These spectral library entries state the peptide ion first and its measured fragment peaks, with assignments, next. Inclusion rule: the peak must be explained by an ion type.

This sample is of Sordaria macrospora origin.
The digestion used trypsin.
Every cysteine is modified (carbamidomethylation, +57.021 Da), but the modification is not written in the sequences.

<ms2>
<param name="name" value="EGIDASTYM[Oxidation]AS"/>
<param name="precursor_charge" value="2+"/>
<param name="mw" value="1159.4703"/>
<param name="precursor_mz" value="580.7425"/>
<masses>84.0448 86.0967 102.0552 104.0531 106.0501 136.0755 159.0765 169.0605 171.0766 177.0870 187.0715 189.0867 191.0848 201.1237 219.0797 229.1183 282.1447 306.1132 324.1213 397.1707 468.2081 499.1844 656.2834 674.2932 797.3340 837.3605</masses>
<heights>66 999 131 58 153 250 108 59 49 190 90 29 49 117 78 60 59 95 71 170 110 33 55 30 31 42</heights>
<ion>"E-H2O immonium" "L/I immonium" "a1" "M immonium" "y1" "Y immonium" "a2" "b2-H2O" "int ST-H2O" "y2" "b2" "int ST" "int M[Oxidation]A-CO" "int ID-CO" "int M[Oxidation]A" "int ID" "b3-H2O" "y3-H2O" "y3" "b4-H2O" "b5-H2O" "int STYM[Oxidation]" "b7-H2O" "b7" "y8-CH4SO" "b8"</ion>
</ms2>
How sure: 99%

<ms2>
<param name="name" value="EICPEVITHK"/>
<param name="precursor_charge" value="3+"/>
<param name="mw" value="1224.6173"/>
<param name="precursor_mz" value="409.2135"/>
<masses>86.0951 102.0552 110.0716 129.1022 130.0861 133.0429 147.1128 199.1075 215.1389 225.1232 227.1023 239.1136 243.1331 249.6539 258.0906 266.1616 284.1711 326.1706 352.1966 367.2092 385.1536 385.2189 387.1318 403.1649 403.2318 412.2372 439.2534 451.2690 480.2941 483.2488 483.7404 486.1980 492.2535 498.3034 540.3032 579.3585 597.3734 629.2601 677.3580 708.4061 726.4160 823.4600</masses>
<heights>387 137 207 120 90 999 148 229 279 133 427 209 19 21 70 175 253 133 82 72 311 393 217 67 93 400 24 55 93 115 85 77 144 365 23 93 417 26 30 130 332 137</heights>
<ion>"L/I immonium" "a1" "H immonium" "y1-H2O" "y1-NH3" "C(cam) immonium" "y1" "int PE-CO" "a2" "b2-H2O" "int PE" "int TH" "b2" "y4^2" "int CP" "y2-H2O" "y2" "int PEV" "int ITH" "y3-H2O" "b3-H2O" "y3" "int CPE" "b3" "y7-H2O^2" "y7^2" "int PEVI" "int VITH" "y4-H2O" "y8-H2O^2" "y8-NH3^2" "int CPEV" "y8^2" "y4" "int PEVIT" "y5-H2O" "y5" "b5" "int PEVITH" "y6-H2O" "y6" "y7"</ion>
</ms2>
How sure: 99%